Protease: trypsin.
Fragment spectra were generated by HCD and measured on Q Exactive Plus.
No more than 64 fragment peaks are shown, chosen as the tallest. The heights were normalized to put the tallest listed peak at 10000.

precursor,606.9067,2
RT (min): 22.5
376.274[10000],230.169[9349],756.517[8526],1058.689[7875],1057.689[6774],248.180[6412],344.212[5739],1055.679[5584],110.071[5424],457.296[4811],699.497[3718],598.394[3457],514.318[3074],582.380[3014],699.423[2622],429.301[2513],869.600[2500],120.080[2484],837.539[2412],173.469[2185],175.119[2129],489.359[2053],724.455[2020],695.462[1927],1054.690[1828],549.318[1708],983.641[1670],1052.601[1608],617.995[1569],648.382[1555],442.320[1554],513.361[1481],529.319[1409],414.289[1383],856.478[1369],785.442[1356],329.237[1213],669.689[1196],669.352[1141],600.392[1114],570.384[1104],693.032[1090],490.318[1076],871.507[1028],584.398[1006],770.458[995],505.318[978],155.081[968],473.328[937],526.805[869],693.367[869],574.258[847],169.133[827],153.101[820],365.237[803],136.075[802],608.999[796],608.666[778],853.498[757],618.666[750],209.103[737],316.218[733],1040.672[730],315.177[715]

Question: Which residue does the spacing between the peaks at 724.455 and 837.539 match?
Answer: Observed difference: 113.084. Matching residue: leucine or isoleucine (L/I). Residue mass: 113.084.

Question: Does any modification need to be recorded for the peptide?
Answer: The answer is yes: a TMT 6/10/11-plex tag on the N-terminus and a TMT 6/10/11-plex tag on K7.

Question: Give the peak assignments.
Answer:
376.274 → y1
489.359 → y2
699.497 → y4
756.517 → y5
869.600 → y6
344.212 → b1
457.296 → b2
514.318 → b3
724.455 → b5
837.539 → b6
316.218 → a1
429.301 → a2
598.394 → parent-NH3^2
230.169 → cleaved tag

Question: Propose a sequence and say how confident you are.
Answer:
#1 [TMT6plex]-NIGPLIK[TMT6plex] [95%]

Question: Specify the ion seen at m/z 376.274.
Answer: At m/z 376.274: y1, corresponding to the last residue (K), charge 1+.

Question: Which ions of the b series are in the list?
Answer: b1, b2, b3, b5 and b6.

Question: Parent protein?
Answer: NADH-ubiquinone oxidoreductase 78 kDa subunit, mitochondrial (CTHT_0005960, G0RYA1, Chaetomium thermophilum), residues 176 to 182.